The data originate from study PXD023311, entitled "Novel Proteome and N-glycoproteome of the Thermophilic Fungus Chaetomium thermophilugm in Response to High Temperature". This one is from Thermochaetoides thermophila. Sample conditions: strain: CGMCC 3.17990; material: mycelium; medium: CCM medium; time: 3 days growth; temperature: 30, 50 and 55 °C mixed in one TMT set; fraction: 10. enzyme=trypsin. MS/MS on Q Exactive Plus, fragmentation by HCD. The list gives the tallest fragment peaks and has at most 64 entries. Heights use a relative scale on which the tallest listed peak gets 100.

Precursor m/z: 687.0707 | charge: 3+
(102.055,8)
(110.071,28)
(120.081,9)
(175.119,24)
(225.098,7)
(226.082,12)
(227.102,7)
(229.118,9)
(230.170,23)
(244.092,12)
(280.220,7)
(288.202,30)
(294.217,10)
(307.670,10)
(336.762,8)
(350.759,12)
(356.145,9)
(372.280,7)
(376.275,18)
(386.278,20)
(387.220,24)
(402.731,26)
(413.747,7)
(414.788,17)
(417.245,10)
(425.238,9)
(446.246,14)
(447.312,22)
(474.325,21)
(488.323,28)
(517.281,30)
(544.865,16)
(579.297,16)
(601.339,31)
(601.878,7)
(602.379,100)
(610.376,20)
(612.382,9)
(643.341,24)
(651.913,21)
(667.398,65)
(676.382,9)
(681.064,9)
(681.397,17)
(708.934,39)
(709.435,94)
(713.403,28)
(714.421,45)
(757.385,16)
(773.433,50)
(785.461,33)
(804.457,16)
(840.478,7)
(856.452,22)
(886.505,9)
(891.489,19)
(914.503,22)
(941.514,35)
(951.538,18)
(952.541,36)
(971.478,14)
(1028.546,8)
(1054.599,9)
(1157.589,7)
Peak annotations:
175.119 → y1+
288.202 → y2+
417.245 → y3+
643.341 → y5+
757.385 → y6+
856.452 → y7+
971.478 → y8+
294.217 → b1++
350.759 → b2++
386.278 → b3++
414.788 → b4++
488.323 → b5++
544.865 → b6++
602.379 → b7++
651.913 → b8++
708.934 → b9++
886.505 → b12++
681.064 → parent-H2O+++
681.397 → parent-NH3+++
356.145 → int PEE
102.055 → E immonium
120.081 → F immonium
230.170 → tag ion
Candidates, best first:
- [+229.1629]-K[+229.1629]LAGFLDVNPEELR	0.99
Modified residues: a TMT 6/10/11-plex tag on the N-terminus and a TMT 6/10/11-plex tag on K1
Share of listed intensity explained: 36%
Bonds covered: 12 of 13
Species: Chaetomium thermophilum
Order not shown by the fragments: P10-E11
Probable co-eluting peptide: [+229.1629]-DTAPVIDLLSHGYAK[+229.1629] (3+, m/z 686.73): y1+ 376.275, b2+ 446.246, y2+ 447.312, b3+ 517.281, y3+ 610.376, y4+ 667.398, b5+ 713.403, y5+ 804.457, y6+ 891.489, b7+ 941.514, b8+ 1054.599